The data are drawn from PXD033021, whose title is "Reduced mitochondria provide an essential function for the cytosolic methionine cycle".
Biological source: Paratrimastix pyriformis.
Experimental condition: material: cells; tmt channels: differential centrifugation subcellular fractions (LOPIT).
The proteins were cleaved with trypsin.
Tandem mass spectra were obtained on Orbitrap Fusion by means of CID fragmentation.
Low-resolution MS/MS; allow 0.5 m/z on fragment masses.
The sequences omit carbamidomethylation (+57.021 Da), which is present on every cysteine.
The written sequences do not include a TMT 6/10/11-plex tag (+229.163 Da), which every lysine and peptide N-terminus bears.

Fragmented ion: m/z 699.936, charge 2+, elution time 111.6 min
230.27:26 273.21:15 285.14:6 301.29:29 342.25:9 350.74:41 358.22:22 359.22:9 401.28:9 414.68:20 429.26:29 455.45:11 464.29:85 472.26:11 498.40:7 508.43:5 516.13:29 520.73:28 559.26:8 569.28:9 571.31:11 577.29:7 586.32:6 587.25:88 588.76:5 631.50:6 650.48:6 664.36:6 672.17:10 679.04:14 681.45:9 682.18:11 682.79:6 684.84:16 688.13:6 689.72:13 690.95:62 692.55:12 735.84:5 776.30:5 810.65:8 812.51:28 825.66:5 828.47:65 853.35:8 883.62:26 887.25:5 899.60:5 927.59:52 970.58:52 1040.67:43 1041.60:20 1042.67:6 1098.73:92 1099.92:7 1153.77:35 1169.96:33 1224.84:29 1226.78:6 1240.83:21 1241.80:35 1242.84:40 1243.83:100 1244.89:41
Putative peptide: AGASAIQVLLAR
Estimated probability: 0.99
Not ruled out: none in contention
Mods: only the fixed ones; Elemental formula: C59[13C]4H112N17[15N]O17; Protein match: E3 ubiquitin-protein ligase (PAPYR_5673, A0ABQ8UGX6); Order not shown by the fragments: I6-Q7
Ions assigned: a1 at 273.21, b1 at 301.29, y3-NH3 at 342.25, b2 at 358.22, y3 at 359.22, a3 at 401.28, b3 at 429.26, y4 at 472.26, b4-H2O at 498.40, a5 at 559.26, b5-H2O at 569.28, y5 at 571.31, b5 at 587.25, y6-H2O at 681.45, parent-H2O 2+ at 690.95, y7 at 812.51, b7 at 828.47, y8 at 883.62, a8 at 899.60, b8 at 927.59, y9 at 970.58, b9 at 1040.67, y11 at 1098.73, y11 13C at 1099.92, b10 at 1153.77, b11 at 1224.84